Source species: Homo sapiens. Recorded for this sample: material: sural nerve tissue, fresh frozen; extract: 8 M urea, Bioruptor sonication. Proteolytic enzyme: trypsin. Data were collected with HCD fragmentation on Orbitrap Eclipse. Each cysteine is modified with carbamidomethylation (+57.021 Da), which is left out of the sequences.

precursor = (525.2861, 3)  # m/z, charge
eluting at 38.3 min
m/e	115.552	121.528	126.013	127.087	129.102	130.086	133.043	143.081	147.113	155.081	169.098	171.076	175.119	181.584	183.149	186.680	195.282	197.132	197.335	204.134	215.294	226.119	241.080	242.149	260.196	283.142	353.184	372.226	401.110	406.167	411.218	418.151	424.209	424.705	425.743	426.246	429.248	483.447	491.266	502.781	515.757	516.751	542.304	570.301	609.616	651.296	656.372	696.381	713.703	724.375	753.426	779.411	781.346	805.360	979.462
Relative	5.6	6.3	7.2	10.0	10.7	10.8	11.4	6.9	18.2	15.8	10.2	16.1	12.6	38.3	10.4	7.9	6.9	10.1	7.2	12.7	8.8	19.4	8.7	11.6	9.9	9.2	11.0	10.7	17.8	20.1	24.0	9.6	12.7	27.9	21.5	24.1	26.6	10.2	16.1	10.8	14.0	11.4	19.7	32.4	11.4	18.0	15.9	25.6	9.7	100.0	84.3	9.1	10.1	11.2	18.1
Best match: AGERGVPGPPGAVGPAGK
Conf.: 0.90
Also possible: nothing close
Modifications: none; Error: -0.5 ppm; Bonds covered: 8 of 17; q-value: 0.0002; From protein: Collagen alpha-1(I) chain (COL1A1, P02452); Stretches of unproven order: A1-V6, P7-G8, G11-V13, P15-A16
What each peak is: 724.375: b8, 753.426: y9, 570.301: b6, 429.248: y5, 696.381: a8, 411.218: b9++, 425.743: y10++, 542.304: a6, 226.119: int PGA, 147.113: y1, 656.372: y8, 204.134: y2, 502.781: y12++, 130.086: y1-NH3, 129.102: y1-H2O, 372.226: y4, 283.142: int GPAG